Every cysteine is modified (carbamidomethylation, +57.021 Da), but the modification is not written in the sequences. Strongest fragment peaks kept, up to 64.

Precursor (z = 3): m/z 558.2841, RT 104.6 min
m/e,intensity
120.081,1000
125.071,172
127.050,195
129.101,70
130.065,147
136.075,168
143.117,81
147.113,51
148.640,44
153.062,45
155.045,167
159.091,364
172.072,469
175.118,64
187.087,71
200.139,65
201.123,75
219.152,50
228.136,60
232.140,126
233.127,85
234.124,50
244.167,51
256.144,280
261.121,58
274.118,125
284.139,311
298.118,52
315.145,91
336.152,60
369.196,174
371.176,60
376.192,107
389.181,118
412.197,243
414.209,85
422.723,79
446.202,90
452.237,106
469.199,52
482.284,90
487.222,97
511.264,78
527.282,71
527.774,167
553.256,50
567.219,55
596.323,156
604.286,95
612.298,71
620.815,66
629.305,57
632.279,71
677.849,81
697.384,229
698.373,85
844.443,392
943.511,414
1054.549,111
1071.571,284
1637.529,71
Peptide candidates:
1) GNFPWQVFTNIHGR (0.99)
Modified residues: none
Molecular formula: C78H109N23O19
Theoretical neutral mass: 1671.8270 Da
Precursor mass error: +2.1 ppm
Explained intensity: 68%
Bonds covered: 11 of 13
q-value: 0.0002
Peptide ends: one end was not made by the enzyme
Annotated peaks:
m/z 120.081: imm F
m/z 155.045: b_2-NH3
m/z 159.091: imm W
m/z 172.072: b_2
m/z 175.118: y_1
m/z 200.139: internal QV-CO
m/z 228.136: internal QV
m/z 232.140: y_2
m/z 256.144: internal PW-CO
m/z 284.139: internal PW
m/z 315.145: internal WQ
m/z 369.196: y_3
m/z 412.197: internal PWQ
m/z 414.209: y_7-NH3²⁺
m/z 422.723: y_7²⁺
m/z 452.237: y_11³⁺
m/z 482.284: y_4
m/z 511.264: internal PWQV
m/z 527.282: y_9-H2O²⁺
m/z 527.774: y_9-NH3²⁺
m/z 596.323: y_5
m/z 620.815: y_10-NH3²⁺
m/z 677.849: y_11²⁺
m/z 697.384: y_6
m/z 844.443: y_7
m/z 943.511: y_8
m/z 1054.549: y_9-NH3
m/z 1071.571: y_9

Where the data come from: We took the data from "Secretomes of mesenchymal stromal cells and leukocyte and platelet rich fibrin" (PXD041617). Material from Homo sapiens was analysed. Recorded for this sample: material: L-PRF conditioned medium; extract: conditioned medium, 3 kDa ultrafiltration. Protease: trypsin. The instrument in this experiment was LTQ Orbitrap Elite; ions were fragmented by HCD.